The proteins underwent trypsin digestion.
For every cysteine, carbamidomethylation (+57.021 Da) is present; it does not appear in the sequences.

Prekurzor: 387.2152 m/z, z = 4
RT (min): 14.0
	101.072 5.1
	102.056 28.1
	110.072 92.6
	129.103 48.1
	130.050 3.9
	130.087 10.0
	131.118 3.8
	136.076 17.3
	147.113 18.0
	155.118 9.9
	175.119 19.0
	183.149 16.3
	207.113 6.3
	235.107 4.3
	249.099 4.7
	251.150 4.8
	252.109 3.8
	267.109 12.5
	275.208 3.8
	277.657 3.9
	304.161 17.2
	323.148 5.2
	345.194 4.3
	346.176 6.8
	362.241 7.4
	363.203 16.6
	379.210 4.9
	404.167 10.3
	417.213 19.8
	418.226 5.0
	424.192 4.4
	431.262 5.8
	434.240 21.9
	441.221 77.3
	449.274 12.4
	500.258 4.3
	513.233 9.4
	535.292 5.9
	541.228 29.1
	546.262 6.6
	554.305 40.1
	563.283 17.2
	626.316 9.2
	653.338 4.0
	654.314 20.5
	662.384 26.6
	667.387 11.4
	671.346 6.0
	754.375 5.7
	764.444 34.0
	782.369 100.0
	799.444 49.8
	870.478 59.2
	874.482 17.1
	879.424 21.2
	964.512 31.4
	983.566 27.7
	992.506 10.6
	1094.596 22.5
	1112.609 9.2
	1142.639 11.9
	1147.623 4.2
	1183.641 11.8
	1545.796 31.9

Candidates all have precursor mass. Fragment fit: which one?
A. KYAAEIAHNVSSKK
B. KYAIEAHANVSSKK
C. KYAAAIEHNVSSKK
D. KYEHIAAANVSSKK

KYAAEIAHNVSSKK, labeled A. Compare the matched b and y ions: 13 for A, 8 for B, 10 for C and 6 for D.

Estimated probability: 99%
Fragment annotation: 110.072 is H immonium; 870.478 is y_8; 799.444 is y_7; 129.103 is y_1-H2O; 102.056 is E immonium; 983.566 is y_9; 662.384 is y_6; 1094.596 is y_10-H2O; 434.240 is b_4; 417.213 is b_4-NH3; 147.113 is y_1; 136.076 is Y immonium; 563.283 is b_5; 363.203 is b_3; 449.274 is y_4; 1183.641 is y_11; 130.087 is y_1-NH3; 1112.609 is y_10; 362.241 is y_3; 346.176 is b_3-NH3; 546.262 is b_5-NH3; 535.292 is a_5; 431.262 is y_4-H2O; 323.148 is internal AHN; 345.194 is b_3-H2O; 275.208 is y_2
Probably co-isolated: HEHHIQPIIHER, 4+, precursor 387.21. Ions: 175.119 is y_1; 267.109 is b_2; 304.161 is y_2; 404.167 is b_3; 441.221 is y_3; 541.228 is b_4; 554.305 is y_4; 654.314 is b_5; 667.387 is y_5; 764.444 is y_6; 782.369 is b_6; 879.424 is b_7; 992.506 is b_8; 1142.639 is y_9